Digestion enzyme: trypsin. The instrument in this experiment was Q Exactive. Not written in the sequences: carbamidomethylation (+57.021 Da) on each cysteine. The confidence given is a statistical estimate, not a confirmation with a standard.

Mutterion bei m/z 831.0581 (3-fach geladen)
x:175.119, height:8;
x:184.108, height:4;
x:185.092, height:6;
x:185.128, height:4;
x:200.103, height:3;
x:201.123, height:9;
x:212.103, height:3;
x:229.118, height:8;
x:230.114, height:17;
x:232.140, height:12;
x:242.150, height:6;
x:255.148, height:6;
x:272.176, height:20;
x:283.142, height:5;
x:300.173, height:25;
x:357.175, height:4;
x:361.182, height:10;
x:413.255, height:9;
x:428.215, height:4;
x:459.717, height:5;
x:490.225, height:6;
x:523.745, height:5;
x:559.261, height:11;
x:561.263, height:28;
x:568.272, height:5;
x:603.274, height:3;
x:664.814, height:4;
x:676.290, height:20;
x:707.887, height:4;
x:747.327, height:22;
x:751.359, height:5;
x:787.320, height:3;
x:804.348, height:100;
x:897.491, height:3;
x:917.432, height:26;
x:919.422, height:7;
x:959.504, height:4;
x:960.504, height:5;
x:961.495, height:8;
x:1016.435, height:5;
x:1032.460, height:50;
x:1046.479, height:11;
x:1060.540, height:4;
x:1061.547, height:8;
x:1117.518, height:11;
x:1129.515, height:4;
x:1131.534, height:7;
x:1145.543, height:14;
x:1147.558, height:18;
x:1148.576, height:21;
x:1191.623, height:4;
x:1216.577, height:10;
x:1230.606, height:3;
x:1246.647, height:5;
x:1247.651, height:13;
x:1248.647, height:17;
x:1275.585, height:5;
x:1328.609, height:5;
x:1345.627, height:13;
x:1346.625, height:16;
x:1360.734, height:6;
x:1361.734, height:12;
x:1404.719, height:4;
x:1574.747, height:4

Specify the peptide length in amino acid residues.
It has 25 residues.

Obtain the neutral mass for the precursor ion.
Multiplying (m/z − 1.00728) by 3 gives a neutral mass of 2490.152 Da.

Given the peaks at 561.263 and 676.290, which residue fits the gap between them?
The difference is 115.027, which corresponds to aspartate (D), residue mass 115.027.

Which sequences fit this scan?
GATPPGSTYSDLQAIDIGADAEEGR
Estimated probability: 99%

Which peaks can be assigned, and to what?
mz,ion
175.12,y1
185.13,internal AI
200.10,internal QA
201.12,internal DL-CO
212.10,b3-H2O
229.12,internal DL
230.11,b3
232.14,y2
242.15,internal LQ
357.18,internal DLQ
361.18,y3
428.22,internal DLQA
490.23,y4
561.26,y5
568.27,b7
603.27,internal PPGSTY
676.29,y6
747.33,y7
787.32,y8-NH3
804.35,y8
917.43,y9
919.42,b10
1016.44,b11-H2O
1032.46,y10
1129.52,b12-H2O
1131.53,y22++
1145.54,y11
1216.58,y12
1275.59,b13
1328.61,b14-H2O
1346.63,b14
1574.75,b16